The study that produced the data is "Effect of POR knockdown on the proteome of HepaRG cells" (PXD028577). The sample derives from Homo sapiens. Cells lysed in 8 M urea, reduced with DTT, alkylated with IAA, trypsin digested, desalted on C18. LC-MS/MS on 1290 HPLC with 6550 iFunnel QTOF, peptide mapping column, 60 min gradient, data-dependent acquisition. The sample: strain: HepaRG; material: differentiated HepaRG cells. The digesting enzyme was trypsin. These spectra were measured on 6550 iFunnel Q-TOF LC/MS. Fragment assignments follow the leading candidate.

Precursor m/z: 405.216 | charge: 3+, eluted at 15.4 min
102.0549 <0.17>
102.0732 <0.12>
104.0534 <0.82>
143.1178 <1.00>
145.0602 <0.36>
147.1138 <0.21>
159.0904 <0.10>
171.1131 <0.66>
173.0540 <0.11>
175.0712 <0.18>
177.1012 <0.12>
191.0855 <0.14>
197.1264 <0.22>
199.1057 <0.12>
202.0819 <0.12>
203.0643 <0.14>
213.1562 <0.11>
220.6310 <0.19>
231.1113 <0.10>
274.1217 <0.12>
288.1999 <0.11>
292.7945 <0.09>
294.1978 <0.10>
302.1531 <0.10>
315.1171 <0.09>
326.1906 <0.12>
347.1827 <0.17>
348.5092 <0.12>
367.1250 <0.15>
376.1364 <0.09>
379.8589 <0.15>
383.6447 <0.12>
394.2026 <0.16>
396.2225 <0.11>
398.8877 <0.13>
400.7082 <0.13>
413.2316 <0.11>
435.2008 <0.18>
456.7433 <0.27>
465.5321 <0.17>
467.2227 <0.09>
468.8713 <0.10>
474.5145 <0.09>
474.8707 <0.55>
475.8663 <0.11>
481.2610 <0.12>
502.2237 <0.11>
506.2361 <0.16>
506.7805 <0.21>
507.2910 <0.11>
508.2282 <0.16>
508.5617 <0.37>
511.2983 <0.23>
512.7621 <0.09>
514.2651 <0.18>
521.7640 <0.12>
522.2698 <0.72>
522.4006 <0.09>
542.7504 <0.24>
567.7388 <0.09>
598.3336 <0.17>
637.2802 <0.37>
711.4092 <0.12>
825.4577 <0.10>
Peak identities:
y1	147.1138
y4++	220.6310
y5	511.2983
y6	598.3336
y7	711.4092
y8	825.4577
y8++	413.2316
y9++	456.7433
y10++	522.2698
b2	171.1131
b3	302.1531
a2	143.1178
imm(M)	104.0534
Proposed peptide: AVMSNLSAHGVK (confidence 99%)
Modifications: none; Elemental formula: C51H88N16O16S; Calculated monoisotopic mass: 1212.6285 Da; Share of listed intensity explained: 38%; Protein: Stalled ribosome sensor GCN1 (GCN1, Q92616); Residues: 1485-1496